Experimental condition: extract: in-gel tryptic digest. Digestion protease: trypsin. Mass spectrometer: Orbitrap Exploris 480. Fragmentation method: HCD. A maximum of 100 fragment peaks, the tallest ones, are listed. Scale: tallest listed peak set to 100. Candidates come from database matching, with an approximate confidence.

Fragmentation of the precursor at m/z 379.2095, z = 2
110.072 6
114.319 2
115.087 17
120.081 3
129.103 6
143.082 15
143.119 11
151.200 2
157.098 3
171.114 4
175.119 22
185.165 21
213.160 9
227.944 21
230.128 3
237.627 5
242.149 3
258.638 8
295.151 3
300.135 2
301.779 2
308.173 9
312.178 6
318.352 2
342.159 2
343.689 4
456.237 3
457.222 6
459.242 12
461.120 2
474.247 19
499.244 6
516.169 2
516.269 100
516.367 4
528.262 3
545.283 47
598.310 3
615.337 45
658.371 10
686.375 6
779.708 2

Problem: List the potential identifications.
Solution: AAVGFHR
Conf.: 99%

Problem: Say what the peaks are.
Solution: [(110.072, "imm H"), (115.087, "a2"), (120.081, "imm F"), (129.103, "int. VG-28"), (143.082, "b2"), (143.119, "int. AV-28"), (157.098, "int. VG"), (171.114, "int. AV"), (175.119, "y1"), (242.149, "b3"), (258.638, "y4^2"), (295.151, "y2-17"), (308.173, "y5^2"), (312.178, "y2"), (342.159, "int. GFH"), (343.689, "y6^2"), (499.244, "y4-17"), (516.269, "y4"), (598.310, "y5-17"), (615.337, "y5"), (686.375, "y6")]

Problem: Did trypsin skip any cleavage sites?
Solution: No missed sites.

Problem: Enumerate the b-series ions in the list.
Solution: b2 and b3.

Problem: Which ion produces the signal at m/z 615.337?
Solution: Assignment for m/z 615.337: y5, i.e. the last 5 residues (VGFHR), charge 1+.